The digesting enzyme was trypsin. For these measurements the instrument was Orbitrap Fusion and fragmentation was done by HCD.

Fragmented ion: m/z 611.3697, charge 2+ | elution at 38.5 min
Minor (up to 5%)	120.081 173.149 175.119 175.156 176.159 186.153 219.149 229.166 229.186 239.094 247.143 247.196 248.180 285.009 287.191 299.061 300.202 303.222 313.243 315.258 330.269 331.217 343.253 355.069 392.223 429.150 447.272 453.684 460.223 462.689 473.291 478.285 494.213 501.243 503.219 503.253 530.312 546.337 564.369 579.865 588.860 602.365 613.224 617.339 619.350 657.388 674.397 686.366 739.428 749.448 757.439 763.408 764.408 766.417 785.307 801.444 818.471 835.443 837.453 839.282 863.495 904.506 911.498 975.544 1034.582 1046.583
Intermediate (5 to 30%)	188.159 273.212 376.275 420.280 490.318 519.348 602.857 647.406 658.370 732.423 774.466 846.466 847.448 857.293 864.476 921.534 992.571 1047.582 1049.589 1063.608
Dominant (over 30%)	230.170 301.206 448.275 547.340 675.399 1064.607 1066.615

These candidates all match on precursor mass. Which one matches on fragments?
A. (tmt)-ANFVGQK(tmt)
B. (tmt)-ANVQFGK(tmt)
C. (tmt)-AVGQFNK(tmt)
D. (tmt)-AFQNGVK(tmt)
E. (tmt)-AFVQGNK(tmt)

(E)
The b and y ion matches total 4 for A, 4 for B, 6 for C, 6 for D and 10 for E.

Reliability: very high
Annotated peaks:
- immonium F, 120.081
- internal-FV-CO, 219.149
- cleaved tag, 230.170
- internal-FV, 247.143
- a1, 273.212
- b1, 301.206
- y1, 376.275
- a2, 420.280
- b2, 448.275
- y2-NH3, 473.291
- y2, 490.318
- a3, 519.348
- y3-NH3, 530.312
- b3, 547.340
- prec-H2O(2+), 602.365
- prec-NH3(2+), 602.857
- a4, 647.406
- b4-H2O, 657.388
- b4-NH3, 658.370
- b4, 675.399
- b5, 732.423
- y5-NH3, 757.439
- y5, 774.466
- a6, 818.471
- b6, 846.466
- y6-NH3, 904.506
- y6, 921.534